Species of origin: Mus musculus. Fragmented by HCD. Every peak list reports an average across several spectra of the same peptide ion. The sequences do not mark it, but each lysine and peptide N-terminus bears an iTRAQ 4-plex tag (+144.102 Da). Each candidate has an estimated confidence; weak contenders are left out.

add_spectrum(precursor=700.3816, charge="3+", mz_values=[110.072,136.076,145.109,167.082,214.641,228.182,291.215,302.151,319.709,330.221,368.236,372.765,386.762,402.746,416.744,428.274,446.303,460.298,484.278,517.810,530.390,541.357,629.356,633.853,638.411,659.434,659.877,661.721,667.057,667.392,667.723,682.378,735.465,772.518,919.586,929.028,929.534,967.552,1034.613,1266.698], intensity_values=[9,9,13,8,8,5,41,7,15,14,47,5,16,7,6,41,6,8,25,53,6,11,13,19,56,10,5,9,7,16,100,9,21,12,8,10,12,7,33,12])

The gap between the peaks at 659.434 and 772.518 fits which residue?
The residue matching the gap of 113.084 is leucine or isoleucine (L/I), residue mass 113.084.

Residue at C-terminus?
Lysine [K].

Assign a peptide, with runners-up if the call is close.
LKELFDYS[Phospho]PPLHK (confidence 0.99)

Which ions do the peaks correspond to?
Imm-H	110.072
Imm-Y	136.076
whole tag	145.109
y2^2+	214.641
y1	291.215
y4^2+	319.709
b3^2+	330.221
y5^2+	368.236
b4^2+	386.762
y6-98^2+	402.746
y2	428.274
b5^2+	460.298
y7-98^2+	484.278
b6^2+	517.810
b2	530.390
y3	541.357
b8-98^2+	633.853
y4	638.411
b3	659.434
p-98^3+	667.723
b9-98^2+	682.378
y5	735.465
b4	772.518
b5	919.586
y7-98	967.552
b6	1034.613
b8-98	1266.698